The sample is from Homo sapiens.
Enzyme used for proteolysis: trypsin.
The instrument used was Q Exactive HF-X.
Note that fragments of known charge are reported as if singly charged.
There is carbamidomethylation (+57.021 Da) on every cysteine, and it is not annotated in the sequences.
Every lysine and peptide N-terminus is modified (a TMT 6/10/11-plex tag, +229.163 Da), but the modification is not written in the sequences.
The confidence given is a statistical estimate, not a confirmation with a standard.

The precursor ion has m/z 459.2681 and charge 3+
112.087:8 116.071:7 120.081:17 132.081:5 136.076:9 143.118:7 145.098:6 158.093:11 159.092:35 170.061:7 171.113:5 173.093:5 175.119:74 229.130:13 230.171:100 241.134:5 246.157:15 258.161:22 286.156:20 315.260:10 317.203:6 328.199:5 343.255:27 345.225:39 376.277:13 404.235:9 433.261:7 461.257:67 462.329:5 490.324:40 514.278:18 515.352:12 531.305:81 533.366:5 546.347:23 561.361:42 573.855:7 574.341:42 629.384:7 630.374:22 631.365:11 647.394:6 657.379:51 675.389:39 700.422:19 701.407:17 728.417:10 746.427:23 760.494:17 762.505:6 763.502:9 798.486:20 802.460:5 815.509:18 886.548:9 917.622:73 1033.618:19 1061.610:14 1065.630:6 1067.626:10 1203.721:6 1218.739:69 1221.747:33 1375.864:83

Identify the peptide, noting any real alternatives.
SSGLTAVWVAR
Assignment confidence: 99%

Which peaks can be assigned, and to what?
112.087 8 imm R-NH3
116.071 7 ?
120.081 17 ?
132.081 5 ?
136.076 9 ?
143.118 7 internal GL-CO
145.098 6 internal TA-CO
158.093 11 y1-NH3+
159.092 35 imm W
170.061 7 ?
171.113 5 internal GL
173.093 5 internal TA
175.119 74 y1+
229.130 13 y2-NH3+
230.171 100 tag ion
241.134 5 ?
246.157 15 y2+
258.161 22 internal VW-CO
286.156 20 internal VW
315.260 10 ?
317.203 6 b1+
328.199 5 y3-NH3+
343.255 27 ?
345.225 39 y3+
376.277 13 ?
404.235 9 b2+
433.261 7 a3+
461.257 67 b3+
462.329 5 ?
490.324 40 ?
514.278 18 y4-NH3+
515.352 12 ?
531.305 81 y4+
533.366 5 ?
546.347 23 a4+
561.361 42 ?
573.855 7 ?
574.341 42 b4+
629.384 7 ?
630.374 22 y5+
631.365 11 ?
647.394 6 a5+
657.379 51 b5-H2O+
675.389 39 b5+
700.422 19 ?
701.407 17 y6+
728.417 10 b6-H2O+
746.427 23 b6+
760.494 17 ?
762.505 6 ?
763.502 9 ?
798.486 20 ?
802.460 5 y7+
815.509 18 ?
886.548 9 ?
917.622 73 ?
1033.618 19 ?
1061.610 14 ?
1065.630 6 ?
1067.626 10 ?
1203.721 6 ?
1218.739 69 ?
1221.747 33 ?
1375.864 83 ?

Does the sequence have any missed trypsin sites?
Missed sites: 0.

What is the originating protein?
Coatomer subunit alpha (COPA, P53621), residues 413 to 423.

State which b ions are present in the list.
b1, b2, b3, b4, b5 and b6.

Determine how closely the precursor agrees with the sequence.
Expected m/z 459.2680; deviation +0.2 ppm.